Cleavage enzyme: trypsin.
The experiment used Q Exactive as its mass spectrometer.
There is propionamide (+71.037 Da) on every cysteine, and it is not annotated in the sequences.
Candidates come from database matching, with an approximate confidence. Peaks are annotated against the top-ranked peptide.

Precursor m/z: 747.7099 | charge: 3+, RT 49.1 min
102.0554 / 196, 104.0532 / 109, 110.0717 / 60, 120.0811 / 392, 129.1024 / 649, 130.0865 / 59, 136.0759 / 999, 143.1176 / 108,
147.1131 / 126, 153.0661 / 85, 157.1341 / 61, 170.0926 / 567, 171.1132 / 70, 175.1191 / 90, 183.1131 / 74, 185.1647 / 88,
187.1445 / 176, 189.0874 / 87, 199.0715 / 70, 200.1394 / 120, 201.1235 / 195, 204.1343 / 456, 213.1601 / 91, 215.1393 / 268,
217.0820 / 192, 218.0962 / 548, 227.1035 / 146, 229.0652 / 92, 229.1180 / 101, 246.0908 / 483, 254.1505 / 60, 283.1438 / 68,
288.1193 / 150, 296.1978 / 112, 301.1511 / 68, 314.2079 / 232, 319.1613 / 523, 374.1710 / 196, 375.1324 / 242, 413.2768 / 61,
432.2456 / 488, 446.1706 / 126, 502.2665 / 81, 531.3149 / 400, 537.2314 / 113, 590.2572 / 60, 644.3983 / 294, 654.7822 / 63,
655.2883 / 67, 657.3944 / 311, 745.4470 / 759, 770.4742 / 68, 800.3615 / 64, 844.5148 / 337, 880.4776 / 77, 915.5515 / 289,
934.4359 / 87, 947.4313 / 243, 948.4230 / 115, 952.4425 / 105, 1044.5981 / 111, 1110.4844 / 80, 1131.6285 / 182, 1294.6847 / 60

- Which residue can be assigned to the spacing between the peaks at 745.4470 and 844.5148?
  They sit 99.0678 apart, and that matches valine (V) (residue mass 99.0684).

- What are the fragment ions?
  {"y1 +K": 147.1131, "y2 +G": 204.1343, "y3 +D": 319.1613, "y4 +I": 432.2456, "y5 +V": 531.3149, "y6 +L": 644.3983, "y7 +T": 745.4470, "y8 +V": 844.5148, "y9 +A": 915.5515, "y10 +E": 1044.5981, "y11 +S": 1131.6285, "y12 +Y": 1294.6847, "b2 +NM": 246.0908, "b3 +E": 375.1324, "b4 +A": 446.1706, "b7 +KPE": 800.3615, "b8 +F": 947.4313, "b9 +Y": 1110.4844, "y1-H2O": 129.1024, "y1-NH3": 130.0865, "y3-H2O": 301.1511, "b2-NH3": 229.0652, "b10-H2O++": 590.2572, "b11-H2O++": 654.7822, "a2": 218.0962, "internal AV-CO": 143.1176, "internal AV": 171.1132, "internal VT-H2O": 183.1131, "internal LV-CO": 185.1647, "internal TL-CO": 187.1445, "internal SE-CO": 189.0874, "internal SE-H2O": 199.0715, "internal AK": 200.1394, "internal VT": 201.1235, "internal LV": 213.1601, "internal TL": 215.1393, "internal SE": 217.0820, "internal PE": 227.1035, "internal ID": 229.1180, "internal SEA": 288.1193, "internal VTL-H2O": 296.1978, "internal VTL": 314.2079, "internal PEF": 374.1710, "internal VTLV": 413.2768, "internal KPEF": 502.2665, "internal PEFY": 537.2314, "imm. E": 102.0554, "imm. M": 104.0532, "imm. F": 120.0811, "imm. Y": 136.0759, "b11-H2O++ isotope": 655.2883}

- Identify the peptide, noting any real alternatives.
  NMEAKPEFYSEAVTLVIDGK - confident

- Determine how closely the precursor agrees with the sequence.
  theoretical_mz=747.7084; error=+2.0 ppm.

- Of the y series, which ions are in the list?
  y1, y2, y3, y4, y5, y6, y7, y8, y9, y10, y11 and y12.

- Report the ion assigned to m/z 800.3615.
  m/z 800.3615 is assigned as b7, that is, the first 7 residues (NMEAKPE), charge 1+.

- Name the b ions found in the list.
  b2, b3, b4, b7, b8 and b9.